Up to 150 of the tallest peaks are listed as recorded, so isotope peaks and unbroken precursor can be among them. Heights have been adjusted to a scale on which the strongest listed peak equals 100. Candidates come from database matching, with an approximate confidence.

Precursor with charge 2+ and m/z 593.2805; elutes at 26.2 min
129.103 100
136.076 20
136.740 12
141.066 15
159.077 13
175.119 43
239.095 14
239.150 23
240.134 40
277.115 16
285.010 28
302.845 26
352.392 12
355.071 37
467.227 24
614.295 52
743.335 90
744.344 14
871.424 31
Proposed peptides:
- ADQKEFYER | near certain
PTMs: none
Chemical formula: C52H76N14O18
Error: +0.2 ppm
Bonds covered: 5 of 8
Observed mass: 1184.546 Da
Explained peaks: 743.34 = y5, 614.30 = y4, 175.12 = y1, 871.42 = y6, 467.23 = y3, 136.08 = imm. Y, 744.34 = y5 M+1, 159.08 = a2

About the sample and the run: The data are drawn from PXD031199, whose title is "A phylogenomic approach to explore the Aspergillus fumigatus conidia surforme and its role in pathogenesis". Sample conditions: material: conidial surface peptides (trypsin shaving); medium: potato dextrose agar. The proteins had been digested by trypsin. Note that the instrument was Q Exactive HF.